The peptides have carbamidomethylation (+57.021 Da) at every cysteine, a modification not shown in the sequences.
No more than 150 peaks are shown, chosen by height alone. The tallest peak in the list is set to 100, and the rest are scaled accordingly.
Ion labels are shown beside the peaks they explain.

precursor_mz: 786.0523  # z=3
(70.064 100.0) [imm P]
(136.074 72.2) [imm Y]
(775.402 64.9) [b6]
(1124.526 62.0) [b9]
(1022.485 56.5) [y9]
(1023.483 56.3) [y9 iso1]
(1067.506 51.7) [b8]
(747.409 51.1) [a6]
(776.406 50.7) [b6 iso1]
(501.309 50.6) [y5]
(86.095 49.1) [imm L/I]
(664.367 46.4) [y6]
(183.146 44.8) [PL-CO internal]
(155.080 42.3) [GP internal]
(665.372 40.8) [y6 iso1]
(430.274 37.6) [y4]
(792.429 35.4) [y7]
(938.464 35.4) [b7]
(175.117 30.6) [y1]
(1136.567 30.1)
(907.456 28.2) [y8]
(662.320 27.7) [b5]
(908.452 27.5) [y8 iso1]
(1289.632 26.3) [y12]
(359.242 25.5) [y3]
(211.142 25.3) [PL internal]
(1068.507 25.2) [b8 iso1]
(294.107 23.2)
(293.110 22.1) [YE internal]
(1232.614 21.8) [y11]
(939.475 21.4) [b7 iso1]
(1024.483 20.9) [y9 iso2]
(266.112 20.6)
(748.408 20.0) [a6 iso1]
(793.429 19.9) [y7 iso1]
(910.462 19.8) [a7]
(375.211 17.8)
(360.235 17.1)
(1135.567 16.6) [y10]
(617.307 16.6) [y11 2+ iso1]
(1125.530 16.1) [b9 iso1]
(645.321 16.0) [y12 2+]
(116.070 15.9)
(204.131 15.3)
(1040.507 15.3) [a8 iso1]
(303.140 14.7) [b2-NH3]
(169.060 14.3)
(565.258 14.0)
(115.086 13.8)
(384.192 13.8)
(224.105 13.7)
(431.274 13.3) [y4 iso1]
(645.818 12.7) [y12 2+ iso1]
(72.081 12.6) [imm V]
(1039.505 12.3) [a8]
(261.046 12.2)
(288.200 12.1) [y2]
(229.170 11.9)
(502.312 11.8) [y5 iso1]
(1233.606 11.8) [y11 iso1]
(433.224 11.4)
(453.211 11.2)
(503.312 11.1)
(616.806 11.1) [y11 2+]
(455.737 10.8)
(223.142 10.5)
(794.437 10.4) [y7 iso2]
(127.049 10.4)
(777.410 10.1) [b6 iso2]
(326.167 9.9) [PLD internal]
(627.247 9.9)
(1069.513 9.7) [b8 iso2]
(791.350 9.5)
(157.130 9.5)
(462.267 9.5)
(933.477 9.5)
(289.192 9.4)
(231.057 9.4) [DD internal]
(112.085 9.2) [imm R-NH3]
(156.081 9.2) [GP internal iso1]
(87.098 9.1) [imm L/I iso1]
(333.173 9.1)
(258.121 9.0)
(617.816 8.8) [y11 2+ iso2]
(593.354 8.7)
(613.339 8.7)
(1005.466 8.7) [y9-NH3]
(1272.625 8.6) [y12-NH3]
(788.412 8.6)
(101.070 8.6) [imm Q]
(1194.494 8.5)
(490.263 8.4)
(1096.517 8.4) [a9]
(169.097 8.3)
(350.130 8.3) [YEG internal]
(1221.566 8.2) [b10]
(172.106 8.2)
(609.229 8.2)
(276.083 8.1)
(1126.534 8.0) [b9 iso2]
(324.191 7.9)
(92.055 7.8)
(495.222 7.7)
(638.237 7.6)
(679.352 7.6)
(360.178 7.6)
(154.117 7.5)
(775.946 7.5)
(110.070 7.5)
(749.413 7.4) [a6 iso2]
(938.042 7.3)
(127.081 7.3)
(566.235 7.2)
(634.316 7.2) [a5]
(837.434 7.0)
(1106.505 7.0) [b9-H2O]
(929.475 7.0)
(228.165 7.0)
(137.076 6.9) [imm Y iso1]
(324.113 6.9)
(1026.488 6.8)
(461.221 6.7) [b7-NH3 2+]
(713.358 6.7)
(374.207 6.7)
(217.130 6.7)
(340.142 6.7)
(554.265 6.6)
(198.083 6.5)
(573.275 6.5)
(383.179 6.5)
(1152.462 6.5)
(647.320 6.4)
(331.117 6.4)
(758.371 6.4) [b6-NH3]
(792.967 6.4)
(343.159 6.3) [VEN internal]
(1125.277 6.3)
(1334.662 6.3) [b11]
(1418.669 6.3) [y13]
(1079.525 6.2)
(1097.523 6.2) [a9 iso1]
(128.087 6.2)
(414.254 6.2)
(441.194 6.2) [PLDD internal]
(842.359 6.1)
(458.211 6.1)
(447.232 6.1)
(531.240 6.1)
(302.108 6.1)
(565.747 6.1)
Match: YRVENLYEGPLDDQYAAAIR (near certain)
PTMs: none | Chemical formula: C105H158N28O34 | Error: -6.1 ppm | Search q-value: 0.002 | Measured neutral mass: 2355.135 Da | Residues the ladder does not order: Y1-N5

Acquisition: Sample details: organism: Sesbania bispinosa; material: seed; extract: Tris-HCl buffer extract, ammonium sulfate precipitated, SDS-PAGE in-gel tryptic digest. Proteins were cut into peptides with trypsin. Mass spectrometer: 6540 Q-TOF LC/MS.